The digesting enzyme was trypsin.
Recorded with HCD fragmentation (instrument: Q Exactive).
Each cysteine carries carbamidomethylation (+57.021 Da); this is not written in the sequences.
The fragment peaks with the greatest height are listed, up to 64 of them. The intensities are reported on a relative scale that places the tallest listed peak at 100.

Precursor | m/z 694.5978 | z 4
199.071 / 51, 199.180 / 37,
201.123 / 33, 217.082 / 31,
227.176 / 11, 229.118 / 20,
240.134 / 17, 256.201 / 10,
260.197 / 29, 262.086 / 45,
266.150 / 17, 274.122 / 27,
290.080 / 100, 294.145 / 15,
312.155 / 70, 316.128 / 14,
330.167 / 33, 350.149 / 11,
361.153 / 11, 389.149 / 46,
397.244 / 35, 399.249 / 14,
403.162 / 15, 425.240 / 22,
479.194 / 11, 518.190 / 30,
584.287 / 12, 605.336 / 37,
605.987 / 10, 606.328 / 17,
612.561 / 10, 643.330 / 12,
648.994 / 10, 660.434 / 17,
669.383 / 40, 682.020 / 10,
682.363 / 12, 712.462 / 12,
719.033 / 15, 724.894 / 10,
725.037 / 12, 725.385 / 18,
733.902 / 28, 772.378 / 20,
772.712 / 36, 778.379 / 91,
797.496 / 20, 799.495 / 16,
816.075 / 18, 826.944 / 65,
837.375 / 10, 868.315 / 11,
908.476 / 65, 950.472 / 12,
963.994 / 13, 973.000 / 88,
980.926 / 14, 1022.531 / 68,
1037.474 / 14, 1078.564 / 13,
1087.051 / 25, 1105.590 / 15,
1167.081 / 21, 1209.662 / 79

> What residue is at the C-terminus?
Lysine [K].

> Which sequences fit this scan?
ESLICEVEYWEKPWEHSSLIIK [99%]

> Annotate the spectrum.
int CE at 290.080; y18+++ at 778.379; y15++ at 973.000; y10 at 1209.662; b3-H2O at 312.155; y16++ at 1022.531; y14++ at 908.476; y13++ at 826.944; b2-H2O at 199.071; int CEV at 389.149; int CE-CO at 262.086; y11++ at 669.383; int LI-CO at 199.180; y10++ at 605.336; int SL at 201.123; b3 at 330.167; b2 at 217.082; int CEVE at 518.190; y2 at 260.197; y12++ at 733.902; int IC at 274.122; y17++ at 1087.051; b4-H2O at 425.240; int EV at 229.118; y7 at 797.496; y19+++ at 816.075; y12-NH3++ at 725.385; y6 at 660.434; int ICE at 403.162; y7++ at 399.249; int WE at 316.128; y15-H2O++ at 963.994; y17+++ at 725.037; int YW at 350.149; int EYW at 479.194; int LI at 227.176; y16+++ at 682.020; y15+++ at 648.994; y14+++ at 605.987; y12-H2O++ at 724.894